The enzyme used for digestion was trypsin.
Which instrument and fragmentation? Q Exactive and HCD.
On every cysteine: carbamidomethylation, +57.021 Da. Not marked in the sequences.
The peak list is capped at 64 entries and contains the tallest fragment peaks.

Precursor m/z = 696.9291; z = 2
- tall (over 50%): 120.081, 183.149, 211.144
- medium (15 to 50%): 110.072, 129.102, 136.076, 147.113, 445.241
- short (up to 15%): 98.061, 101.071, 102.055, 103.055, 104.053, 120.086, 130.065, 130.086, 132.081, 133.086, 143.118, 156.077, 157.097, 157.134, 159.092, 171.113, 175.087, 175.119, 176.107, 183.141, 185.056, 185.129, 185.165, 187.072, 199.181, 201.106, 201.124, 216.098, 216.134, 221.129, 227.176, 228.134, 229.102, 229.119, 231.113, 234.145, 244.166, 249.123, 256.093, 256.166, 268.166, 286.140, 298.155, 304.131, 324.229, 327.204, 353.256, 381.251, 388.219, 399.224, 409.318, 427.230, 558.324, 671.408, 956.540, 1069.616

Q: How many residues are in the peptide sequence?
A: Number of residues: 14.

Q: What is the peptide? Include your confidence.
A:
1) LPILGIDLIGPGSK, 99%

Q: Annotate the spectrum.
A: y1-H2O at 129.10 | y1-NH3 at 130.09 | LG-CO internal at 143.12 | y1 at 147.11 | LG internal at 171.11 | a2 at 183.15 | IL-CO internal at 199.18 | ID-CO internal at 201.12 | b2 at 211.14 | y2-H2O at 216.13 | IL internal at 227.18 | ID internal at 229.12 | y2 at 234.15 | IGP internal at 268.17 | GID internal at 286.14 | b3 at 324.23 | y7-H2O 2+ at 327.20 | PILG internal at 381.25 | y4 at 388.22 | LGID internal at 399.22 | y5-H2O at 427.23 | y5 at 445.24 | y6 at 558.32 | y7 at 671.41 | y10 at 956.54 | y11 at 1069.62

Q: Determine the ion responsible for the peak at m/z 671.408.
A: m/z 671.408 is y7: the last 7 residues (LIGPGSK), charge 1+.

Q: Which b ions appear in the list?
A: b2 and b3.

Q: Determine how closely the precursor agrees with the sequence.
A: The theoretical value, m/z 696.9267, yields a relative error of +3.5 ppm.

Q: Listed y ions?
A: y1, y2, y4, y5, y6, y7, y10 and y11.